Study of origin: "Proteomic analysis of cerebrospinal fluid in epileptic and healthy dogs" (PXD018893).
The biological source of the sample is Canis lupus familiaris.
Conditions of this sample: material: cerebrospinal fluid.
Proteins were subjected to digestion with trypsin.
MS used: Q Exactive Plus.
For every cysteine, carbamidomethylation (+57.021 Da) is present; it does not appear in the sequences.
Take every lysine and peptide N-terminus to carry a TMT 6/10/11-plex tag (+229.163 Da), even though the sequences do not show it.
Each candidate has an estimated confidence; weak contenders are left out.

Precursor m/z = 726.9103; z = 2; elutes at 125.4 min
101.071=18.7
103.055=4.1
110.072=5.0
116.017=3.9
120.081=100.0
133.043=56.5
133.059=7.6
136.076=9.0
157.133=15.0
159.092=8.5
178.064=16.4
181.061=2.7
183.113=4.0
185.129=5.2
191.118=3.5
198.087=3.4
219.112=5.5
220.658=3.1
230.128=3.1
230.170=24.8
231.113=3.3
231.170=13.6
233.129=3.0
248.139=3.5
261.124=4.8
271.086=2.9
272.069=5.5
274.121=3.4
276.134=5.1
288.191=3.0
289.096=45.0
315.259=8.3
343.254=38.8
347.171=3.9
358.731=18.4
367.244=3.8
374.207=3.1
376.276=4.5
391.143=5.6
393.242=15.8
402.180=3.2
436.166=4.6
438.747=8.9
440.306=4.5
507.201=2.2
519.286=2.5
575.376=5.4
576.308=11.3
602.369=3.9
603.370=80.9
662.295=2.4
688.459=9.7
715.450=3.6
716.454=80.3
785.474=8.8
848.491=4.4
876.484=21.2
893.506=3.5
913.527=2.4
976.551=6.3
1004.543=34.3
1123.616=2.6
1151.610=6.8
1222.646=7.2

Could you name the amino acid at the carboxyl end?
V, valine.

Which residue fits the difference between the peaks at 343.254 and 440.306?
Here the gap is 97.052, a match for proline (P) with its residue mass of 97.053.

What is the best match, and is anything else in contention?
1. LPYICQFAIV (0.99)

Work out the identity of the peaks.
{"120.081": "imm F", "603.370": "b3", "716.454": "b4", "133.043": "imm C(cam)", "289.096": "int(CQ)", "343.254": "b1", "1004.543": "b6", "230.170": "cleaved tag", "876.484": "b5", "101.071": "imm Q", "157.133": "int(AI-CO)", "231.170": "y2", "688.459": "a4", "136.076": "imm Y", "315.259": "a1", "1222.646": "b8", "1151.610": "b7", "976.551": "a6", "219.112": "int(FA)", "575.376": "a3", "185.129": "int(AI)", "276.134": "int(QF)", "261.124": "int(PY)", "436.166": "int(CQF)", "440.306": "b2", "848.491": "a5", "347.171": "int(QFA)", "191.118": "int(FA-CO)", "248.139": "int(QF-CO)", "274.121": "int(IC)", "402.180": "int(ICQ)", "374.207": "int(PYI)", "233.129": "int(PY-CO)", "1123.616": "a7", "662.295": "int(PYICQ)", "507.201": "int(CQFA)"}

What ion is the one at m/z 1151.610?
Peak at m/z 1151.610, assigned b7: the first 7 residues (LPYICQF), charge 1+.

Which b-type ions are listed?
b1, b2, b3, b4, b5, b6, b7 and b8.

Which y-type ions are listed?
y2.

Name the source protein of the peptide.
C-type lectin domain family 3 member B (CLEC3B, A0A8C0N269), residues 193 to 202.